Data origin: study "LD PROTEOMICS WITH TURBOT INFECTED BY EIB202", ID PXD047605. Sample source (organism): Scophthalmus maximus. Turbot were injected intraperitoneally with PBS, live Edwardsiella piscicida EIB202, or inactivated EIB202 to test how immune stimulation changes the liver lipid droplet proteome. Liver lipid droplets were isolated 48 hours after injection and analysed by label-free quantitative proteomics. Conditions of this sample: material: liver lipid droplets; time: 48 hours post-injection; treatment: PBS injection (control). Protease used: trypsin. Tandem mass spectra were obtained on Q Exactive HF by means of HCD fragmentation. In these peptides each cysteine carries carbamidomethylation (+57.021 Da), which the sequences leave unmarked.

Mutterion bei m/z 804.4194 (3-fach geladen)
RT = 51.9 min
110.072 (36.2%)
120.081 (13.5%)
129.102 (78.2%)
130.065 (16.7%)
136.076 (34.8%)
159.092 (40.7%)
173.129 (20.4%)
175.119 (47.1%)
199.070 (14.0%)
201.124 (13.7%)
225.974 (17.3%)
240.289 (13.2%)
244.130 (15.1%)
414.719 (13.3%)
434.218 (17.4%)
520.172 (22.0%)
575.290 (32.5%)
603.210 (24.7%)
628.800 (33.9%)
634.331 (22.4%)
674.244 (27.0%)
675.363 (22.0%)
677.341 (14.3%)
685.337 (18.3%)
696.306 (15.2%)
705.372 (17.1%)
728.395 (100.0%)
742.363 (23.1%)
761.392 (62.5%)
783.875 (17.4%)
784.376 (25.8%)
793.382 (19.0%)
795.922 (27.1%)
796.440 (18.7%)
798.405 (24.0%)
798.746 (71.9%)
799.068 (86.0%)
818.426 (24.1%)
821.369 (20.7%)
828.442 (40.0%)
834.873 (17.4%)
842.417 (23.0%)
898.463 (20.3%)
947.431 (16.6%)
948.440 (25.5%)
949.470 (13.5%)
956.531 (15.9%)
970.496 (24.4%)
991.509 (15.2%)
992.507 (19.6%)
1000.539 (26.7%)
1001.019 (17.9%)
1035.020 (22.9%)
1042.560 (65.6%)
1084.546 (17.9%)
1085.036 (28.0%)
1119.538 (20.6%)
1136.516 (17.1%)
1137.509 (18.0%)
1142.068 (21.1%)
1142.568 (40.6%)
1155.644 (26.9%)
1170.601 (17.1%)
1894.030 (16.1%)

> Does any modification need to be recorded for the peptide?
No modifications to list.

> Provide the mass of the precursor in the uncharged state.
2410.236 Da. Working: subtract the proton mass 1.00728 from the m/z, then multiply by 3.

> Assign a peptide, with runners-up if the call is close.
KDVESFDLANHLNTVPELVDR (0.90)

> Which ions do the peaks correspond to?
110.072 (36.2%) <imm(H)>
120.081 (13.5%) <imm(F)>
129.102 (78.2%) <unknown>
130.065 (16.7%) <unknown>
136.076 (34.8%) <unknown>
159.092 (40.7%) <unknown>
173.129 (20.4%) <unknown>
175.119 (47.1%) <y(1)+>
199.070 (14.0%) <unknown>
201.124 (13.7%) <unknown>
225.974 (17.3%) <unknown>
240.289 (13.2%) <unknown>
244.130 (15.1%) <b(2)+>
414.719 (13.3%) <unknown>
434.218 (17.4%) <unknown>
520.172 (22.0%) <unknown>
575.290 (32.5%) <unknown>
603.210 (24.7%) <unknown>
628.800 (33.9%) <b(11)++>
634.331 (22.4%) <unknown>
674.244 (27.0%) <unknown>
675.363 (22.0%) <unknown>
677.341 (14.3%) <unknown>
685.337 (18.3%) <b(12)++>
696.306 (15.2%) <unknown>
705.372 (17.1%) <unknown>
728.395 (100.0%) <y(6)+>
742.363 (23.1%) <b(13)++>
761.392 (62.5%) <unknown>
783.875 (17.4%) <b(14)-H2O++>
784.376 (25.8%) <b(14)-NH3++>
793.382 (19.0%) <unknown>
795.922 (27.1%) <unknown>
796.440 (18.7%) <unknown>
798.405 (24.0%) <prec-H2O+++>
798.746 (71.9%) <prec-NH3+++>
799.068 (86.0%) <unknown>
818.426 (24.1%) <unknown>
821.369 (20.7%) <b(7)+>
828.442 (40.0%) <unknown>
834.873 (17.4%) <unknown>
842.417 (23.0%) <b(15)++>
898.463 (20.3%) <unknown>
947.431 (16.6%) <unknown>
948.440 (25.5%) <unknown>
949.470 (13.5%) <unknown>
956.531 (15.9%) <unknown>
970.496 (24.4%) <y(17)++>
991.509 (15.2%) <unknown>
992.507 (19.6%) <unknown>
1000.539 (26.7%) <unknown>
1001.019 (17.9%) <unknown>
1035.020 (22.9%) <y(18)++>
1042.560 (65.6%) <y(9)+>
1084.546 (17.9%) <y(19)++>
1085.036 (28.0%) <unknown>
1119.538 (20.6%) <b(10)+>
1136.516 (17.1%) <unknown>
1137.509 (18.0%) <unknown>
1142.068 (21.1%) <y(20)++>
1142.568 (40.6%) <y(20)++ iso1>
1155.644 (26.9%) <y(10)+>
1170.601 (17.1%) <unknown>
1894.030 (16.1%) <unknown>

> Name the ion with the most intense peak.
The peak at m/z 728.395 belongs to y(6)+, i.e. the last 6 residues (PELVDR), charge 1+.

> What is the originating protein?
Probable U3 small nucleolar RNA-associated protein 11 (F2P81_002509, A0A6A4TQW2), residues 145 to 165; number of other genes with the same peptide: 2.

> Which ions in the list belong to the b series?
b2, b7, b10, b11, b12, b13 and b15.